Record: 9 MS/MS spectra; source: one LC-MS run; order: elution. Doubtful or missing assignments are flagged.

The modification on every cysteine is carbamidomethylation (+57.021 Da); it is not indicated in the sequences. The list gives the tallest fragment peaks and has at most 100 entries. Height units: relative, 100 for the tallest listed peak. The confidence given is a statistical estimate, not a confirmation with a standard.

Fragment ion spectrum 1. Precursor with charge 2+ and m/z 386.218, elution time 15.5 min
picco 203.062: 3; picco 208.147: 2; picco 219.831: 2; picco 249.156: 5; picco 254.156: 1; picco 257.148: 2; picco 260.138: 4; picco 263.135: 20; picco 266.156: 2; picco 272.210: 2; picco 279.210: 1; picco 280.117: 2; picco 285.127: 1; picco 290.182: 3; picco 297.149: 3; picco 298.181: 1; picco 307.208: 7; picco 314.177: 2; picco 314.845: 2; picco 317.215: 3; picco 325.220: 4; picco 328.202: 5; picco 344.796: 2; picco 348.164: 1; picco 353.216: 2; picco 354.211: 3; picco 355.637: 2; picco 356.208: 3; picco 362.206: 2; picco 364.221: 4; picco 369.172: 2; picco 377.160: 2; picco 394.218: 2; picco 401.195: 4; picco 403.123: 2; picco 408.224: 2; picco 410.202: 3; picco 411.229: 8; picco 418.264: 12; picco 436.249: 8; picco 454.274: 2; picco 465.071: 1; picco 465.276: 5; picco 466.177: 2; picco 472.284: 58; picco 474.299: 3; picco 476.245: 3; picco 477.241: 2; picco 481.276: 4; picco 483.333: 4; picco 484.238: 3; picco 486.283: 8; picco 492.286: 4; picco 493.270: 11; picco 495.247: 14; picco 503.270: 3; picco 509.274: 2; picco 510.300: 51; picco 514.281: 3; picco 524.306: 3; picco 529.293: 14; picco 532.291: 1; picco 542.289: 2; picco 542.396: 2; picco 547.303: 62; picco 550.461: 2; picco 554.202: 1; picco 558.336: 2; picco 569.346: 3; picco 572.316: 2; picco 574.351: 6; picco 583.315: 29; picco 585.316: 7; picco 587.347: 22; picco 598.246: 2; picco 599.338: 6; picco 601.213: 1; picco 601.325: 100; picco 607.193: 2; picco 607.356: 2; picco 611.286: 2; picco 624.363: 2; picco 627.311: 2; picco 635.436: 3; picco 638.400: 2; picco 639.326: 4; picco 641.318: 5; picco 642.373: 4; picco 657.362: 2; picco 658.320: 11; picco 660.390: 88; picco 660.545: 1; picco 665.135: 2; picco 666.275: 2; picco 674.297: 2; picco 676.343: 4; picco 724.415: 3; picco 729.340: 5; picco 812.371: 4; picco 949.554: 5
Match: no reliable match
Precursor neutral mass: 770.421 Da

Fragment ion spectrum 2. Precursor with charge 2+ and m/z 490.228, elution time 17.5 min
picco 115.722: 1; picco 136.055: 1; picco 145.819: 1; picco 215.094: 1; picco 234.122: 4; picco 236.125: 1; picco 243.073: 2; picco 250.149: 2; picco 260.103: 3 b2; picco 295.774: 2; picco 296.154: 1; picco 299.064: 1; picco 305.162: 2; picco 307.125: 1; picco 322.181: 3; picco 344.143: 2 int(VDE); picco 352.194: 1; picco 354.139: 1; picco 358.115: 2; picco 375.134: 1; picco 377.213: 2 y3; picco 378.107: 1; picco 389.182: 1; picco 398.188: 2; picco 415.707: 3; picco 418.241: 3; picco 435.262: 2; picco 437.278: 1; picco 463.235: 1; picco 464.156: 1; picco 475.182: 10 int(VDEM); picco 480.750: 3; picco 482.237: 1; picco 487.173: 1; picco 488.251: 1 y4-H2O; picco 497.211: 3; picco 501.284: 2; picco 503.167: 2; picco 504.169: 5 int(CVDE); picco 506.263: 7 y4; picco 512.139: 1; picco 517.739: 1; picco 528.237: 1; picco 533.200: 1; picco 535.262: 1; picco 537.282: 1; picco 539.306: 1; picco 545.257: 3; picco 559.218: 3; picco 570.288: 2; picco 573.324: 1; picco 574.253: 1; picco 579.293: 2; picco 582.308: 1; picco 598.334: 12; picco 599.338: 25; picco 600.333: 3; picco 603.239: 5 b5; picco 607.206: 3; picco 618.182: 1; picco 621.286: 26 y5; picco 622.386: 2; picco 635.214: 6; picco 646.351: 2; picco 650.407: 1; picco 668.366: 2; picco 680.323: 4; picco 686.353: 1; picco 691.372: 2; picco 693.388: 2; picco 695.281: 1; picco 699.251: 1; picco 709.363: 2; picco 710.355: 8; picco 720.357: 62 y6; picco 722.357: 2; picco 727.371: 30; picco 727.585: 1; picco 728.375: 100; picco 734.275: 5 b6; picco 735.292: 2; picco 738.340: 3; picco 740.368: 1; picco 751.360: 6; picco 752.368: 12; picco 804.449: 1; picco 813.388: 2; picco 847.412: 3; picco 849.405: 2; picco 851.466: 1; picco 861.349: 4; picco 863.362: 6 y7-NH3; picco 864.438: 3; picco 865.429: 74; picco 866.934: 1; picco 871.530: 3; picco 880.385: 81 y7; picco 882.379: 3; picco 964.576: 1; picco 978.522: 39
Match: VCVDEMVK
Assignment confidence: 90%
Theoretical neutral mass: 978.4514 Da | Precursor neutral mass: 978.441 Da

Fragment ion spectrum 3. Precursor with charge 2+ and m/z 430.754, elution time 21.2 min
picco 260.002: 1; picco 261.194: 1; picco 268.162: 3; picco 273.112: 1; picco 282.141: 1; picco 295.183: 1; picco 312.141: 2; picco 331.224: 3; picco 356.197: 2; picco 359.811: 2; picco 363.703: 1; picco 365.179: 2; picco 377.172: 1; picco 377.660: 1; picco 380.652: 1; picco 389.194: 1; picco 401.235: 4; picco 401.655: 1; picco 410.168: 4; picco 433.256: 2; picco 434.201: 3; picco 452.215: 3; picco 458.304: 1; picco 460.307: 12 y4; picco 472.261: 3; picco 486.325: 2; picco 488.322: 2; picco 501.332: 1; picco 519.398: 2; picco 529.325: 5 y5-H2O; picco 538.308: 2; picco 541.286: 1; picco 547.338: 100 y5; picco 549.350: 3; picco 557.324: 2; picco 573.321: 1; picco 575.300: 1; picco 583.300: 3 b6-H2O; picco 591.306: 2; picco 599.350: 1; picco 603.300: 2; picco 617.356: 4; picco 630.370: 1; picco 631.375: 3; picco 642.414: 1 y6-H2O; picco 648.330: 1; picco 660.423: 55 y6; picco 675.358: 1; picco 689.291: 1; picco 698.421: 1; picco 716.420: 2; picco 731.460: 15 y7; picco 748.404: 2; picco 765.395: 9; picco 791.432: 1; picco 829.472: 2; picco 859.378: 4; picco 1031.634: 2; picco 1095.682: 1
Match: EAISSIIK
Assignment confidence: 75%
Precursor neutral mass: 859.493 Da

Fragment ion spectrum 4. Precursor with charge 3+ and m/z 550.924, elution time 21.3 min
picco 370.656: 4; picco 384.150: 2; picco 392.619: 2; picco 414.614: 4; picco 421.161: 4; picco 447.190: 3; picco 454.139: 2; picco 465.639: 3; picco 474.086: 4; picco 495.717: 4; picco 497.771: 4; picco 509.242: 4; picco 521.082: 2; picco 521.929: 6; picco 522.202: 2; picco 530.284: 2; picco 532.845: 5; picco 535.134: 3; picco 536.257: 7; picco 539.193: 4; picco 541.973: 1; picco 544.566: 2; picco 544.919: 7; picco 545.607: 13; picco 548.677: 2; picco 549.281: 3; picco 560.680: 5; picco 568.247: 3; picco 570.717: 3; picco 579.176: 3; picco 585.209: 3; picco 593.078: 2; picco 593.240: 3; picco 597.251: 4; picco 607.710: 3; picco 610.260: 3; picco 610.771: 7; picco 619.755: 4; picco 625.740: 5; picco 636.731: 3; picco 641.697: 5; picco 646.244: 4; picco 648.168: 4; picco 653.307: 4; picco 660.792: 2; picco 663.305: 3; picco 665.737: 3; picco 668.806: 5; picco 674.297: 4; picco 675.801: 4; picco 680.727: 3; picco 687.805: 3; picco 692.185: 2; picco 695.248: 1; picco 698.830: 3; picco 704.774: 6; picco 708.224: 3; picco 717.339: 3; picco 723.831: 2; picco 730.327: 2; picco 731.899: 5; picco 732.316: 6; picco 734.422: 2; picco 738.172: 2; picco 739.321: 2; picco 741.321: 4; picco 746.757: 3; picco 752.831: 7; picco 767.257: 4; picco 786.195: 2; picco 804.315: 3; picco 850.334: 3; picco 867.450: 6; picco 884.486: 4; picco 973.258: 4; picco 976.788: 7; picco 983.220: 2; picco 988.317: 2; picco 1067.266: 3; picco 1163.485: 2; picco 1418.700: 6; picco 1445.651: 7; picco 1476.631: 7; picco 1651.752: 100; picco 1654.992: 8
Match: none found
Precursor neutral mass: 1649.750 Da

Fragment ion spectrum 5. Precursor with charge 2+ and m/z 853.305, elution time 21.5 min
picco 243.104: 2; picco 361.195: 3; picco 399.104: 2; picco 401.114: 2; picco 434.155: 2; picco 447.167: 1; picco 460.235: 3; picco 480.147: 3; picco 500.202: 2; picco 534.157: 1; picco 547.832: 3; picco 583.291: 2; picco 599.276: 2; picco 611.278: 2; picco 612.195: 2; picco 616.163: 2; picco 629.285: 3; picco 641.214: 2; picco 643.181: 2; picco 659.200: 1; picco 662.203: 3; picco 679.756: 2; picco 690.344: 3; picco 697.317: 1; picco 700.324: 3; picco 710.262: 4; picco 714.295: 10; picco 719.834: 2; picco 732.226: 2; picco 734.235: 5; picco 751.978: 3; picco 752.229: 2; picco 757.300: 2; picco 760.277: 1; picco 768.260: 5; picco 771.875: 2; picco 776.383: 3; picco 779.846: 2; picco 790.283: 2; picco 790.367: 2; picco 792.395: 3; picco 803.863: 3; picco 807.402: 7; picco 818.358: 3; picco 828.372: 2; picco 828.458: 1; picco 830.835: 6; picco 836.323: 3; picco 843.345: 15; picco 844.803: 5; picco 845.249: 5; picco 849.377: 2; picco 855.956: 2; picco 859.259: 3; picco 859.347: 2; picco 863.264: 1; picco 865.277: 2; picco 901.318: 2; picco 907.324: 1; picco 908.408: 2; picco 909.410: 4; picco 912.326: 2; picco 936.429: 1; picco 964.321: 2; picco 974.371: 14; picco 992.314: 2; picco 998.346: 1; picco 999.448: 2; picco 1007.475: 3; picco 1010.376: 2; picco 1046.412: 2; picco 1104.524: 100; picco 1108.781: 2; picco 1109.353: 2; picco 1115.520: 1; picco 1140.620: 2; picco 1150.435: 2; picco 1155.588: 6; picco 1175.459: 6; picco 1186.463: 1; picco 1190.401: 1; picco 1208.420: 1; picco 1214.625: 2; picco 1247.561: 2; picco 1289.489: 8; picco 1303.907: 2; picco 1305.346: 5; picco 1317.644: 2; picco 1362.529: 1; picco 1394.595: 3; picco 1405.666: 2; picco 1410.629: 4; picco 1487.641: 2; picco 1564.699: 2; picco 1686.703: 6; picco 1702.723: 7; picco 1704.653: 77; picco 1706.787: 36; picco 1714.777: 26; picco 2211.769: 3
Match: unidentified
Precursor neutral mass: 1704.595 Da

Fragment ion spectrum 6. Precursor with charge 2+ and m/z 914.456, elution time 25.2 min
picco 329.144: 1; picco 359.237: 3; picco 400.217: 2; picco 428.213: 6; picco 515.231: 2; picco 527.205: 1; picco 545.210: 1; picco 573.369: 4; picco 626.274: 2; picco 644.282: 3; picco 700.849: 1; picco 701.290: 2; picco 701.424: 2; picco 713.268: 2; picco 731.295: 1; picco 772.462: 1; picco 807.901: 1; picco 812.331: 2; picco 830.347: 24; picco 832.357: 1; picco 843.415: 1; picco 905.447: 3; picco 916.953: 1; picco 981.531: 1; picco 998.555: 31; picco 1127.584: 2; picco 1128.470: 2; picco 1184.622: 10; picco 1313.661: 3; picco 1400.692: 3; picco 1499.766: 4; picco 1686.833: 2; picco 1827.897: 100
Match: no reliable match
Precursor neutral mass: 1826.897 Da

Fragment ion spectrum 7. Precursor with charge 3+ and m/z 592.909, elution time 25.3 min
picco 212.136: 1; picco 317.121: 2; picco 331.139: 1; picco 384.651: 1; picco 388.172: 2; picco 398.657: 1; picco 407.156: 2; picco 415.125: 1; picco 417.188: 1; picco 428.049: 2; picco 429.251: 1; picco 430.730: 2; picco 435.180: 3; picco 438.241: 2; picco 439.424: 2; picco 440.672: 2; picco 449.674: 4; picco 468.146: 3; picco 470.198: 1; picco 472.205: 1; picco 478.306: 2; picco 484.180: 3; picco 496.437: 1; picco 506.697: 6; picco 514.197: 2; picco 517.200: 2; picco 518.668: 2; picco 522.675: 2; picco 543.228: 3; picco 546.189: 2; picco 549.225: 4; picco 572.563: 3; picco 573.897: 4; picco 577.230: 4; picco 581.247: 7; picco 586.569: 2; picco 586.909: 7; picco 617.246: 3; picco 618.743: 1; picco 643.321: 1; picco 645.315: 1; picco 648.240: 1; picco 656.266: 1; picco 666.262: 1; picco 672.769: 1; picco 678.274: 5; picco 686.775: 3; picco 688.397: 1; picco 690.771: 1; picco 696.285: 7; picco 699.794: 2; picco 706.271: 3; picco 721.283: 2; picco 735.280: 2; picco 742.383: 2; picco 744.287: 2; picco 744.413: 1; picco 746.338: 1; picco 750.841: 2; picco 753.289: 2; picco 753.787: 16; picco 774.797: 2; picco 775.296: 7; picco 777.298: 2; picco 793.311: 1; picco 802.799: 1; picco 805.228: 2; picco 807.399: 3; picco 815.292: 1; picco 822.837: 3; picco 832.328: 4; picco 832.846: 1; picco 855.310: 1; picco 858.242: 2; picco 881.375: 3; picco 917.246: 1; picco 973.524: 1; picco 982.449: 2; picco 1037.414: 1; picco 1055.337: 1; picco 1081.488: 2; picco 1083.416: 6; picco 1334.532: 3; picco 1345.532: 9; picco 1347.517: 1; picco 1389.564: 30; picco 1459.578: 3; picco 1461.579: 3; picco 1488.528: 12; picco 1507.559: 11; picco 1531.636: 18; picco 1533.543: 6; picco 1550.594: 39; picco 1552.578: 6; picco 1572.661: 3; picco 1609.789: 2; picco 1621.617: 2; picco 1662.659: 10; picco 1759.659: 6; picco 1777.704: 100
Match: no peptide assigned
Precursor neutral mass: 1775.705 Da

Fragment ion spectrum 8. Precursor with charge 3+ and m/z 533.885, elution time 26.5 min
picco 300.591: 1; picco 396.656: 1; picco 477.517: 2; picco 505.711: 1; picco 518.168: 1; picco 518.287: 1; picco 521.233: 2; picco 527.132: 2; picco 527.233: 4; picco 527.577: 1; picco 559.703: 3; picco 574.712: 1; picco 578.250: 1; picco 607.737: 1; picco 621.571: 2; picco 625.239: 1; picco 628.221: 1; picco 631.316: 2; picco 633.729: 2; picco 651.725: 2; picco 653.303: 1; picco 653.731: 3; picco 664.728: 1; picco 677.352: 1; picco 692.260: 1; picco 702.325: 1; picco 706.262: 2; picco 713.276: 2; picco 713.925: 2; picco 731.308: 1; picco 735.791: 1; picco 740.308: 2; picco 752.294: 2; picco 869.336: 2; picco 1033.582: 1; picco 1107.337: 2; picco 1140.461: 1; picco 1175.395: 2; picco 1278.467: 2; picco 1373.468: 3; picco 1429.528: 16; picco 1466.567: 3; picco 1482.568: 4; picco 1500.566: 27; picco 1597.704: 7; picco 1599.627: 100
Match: not identified
Precursor neutral mass: 1598.633 Da

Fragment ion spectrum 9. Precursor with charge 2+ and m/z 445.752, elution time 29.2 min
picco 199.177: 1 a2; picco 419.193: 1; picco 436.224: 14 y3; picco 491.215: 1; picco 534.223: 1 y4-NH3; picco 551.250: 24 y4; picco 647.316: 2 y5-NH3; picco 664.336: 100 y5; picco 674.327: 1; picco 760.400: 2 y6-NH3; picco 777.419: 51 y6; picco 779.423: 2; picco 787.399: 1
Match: ILLDFNR
Assignment confidence: 95%
Theoretical neutral mass: 889.5022 Da | Precursor neutral mass: 889.489 Da

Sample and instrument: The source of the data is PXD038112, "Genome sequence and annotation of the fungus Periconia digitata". Organism: Periconia digitata. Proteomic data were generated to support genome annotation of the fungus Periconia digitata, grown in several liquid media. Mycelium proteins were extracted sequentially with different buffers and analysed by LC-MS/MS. Mycelium ground in liquid nitrogen, sequential Tris/NaCl/urea/guanidine extraction, reduction, alkylation, trypsin digestion, C18 cleanup; nanoUHPLC timsTOF Pro PASEF DDA, Aurora C18 column, 57 min gradient. Conditions of this sample: strain: Y3 (CNCM I-4278); material: mycelium. Digestion enzyme: trypsin. Tandem mass spectra were obtained on timsTOF Pro.